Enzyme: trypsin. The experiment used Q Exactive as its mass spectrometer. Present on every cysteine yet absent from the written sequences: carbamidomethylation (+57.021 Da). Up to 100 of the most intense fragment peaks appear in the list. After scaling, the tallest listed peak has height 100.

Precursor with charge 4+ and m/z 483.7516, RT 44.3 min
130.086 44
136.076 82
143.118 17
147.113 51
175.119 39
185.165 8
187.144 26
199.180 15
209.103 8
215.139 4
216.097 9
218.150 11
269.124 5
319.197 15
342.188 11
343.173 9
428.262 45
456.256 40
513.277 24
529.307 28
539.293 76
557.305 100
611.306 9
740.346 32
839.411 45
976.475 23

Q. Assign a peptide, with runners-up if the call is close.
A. ERGITINTAHVEYETAK
Est. probability: 0.99
Close rivals: -

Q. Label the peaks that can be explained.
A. 130.086 (y1-17); 136.076 (Y immonium); 147.113 (y1); 187.144 (internal IT-28); 209.103 (internal AH); 215.139 (internal IT); 216.097 (internal NT); 218.150 (y2); 269.124 (b2-17); 319.197 (y3); 343.173 (b3); 428.262 (a4); 456.256 (b4); 529.307 (a5); 539.293 (b5-18); 557.305 (b5); 611.306 (y5); 740.346 (y6); 839.411 (y7); 976.475 (y8)

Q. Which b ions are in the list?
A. b3, b4 and b5.